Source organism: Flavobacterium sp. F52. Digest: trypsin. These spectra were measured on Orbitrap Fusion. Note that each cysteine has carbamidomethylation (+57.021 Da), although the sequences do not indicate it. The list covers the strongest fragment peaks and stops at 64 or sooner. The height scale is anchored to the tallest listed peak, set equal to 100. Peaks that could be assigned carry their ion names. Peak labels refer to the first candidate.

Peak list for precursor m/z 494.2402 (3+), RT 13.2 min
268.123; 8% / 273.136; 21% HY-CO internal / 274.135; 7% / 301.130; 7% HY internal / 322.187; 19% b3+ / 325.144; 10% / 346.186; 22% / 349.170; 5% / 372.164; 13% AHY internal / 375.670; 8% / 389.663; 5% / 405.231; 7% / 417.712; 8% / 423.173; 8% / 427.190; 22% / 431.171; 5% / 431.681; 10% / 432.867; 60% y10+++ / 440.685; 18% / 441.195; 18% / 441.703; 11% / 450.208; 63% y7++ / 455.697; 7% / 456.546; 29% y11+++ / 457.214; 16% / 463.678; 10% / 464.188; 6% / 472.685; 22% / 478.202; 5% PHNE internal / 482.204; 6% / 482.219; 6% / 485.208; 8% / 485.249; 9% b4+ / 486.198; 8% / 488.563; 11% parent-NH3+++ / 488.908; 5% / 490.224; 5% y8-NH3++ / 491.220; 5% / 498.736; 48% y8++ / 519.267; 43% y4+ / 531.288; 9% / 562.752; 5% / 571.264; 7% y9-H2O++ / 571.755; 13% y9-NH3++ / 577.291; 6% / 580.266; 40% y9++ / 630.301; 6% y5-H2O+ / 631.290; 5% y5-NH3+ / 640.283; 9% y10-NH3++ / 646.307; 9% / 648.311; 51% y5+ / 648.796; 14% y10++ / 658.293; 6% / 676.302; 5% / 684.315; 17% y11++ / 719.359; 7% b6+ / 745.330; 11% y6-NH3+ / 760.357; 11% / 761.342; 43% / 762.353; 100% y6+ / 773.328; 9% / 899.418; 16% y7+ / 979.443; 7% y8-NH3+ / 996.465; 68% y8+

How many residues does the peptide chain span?
12 residues in total.

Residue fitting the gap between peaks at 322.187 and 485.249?
The residue matching the gap of 163.062 is tyrosine (Y), residue mass 163.063.

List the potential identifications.
LAHYPHNENMVR
P(correct): 0.99
Close rivals: n/a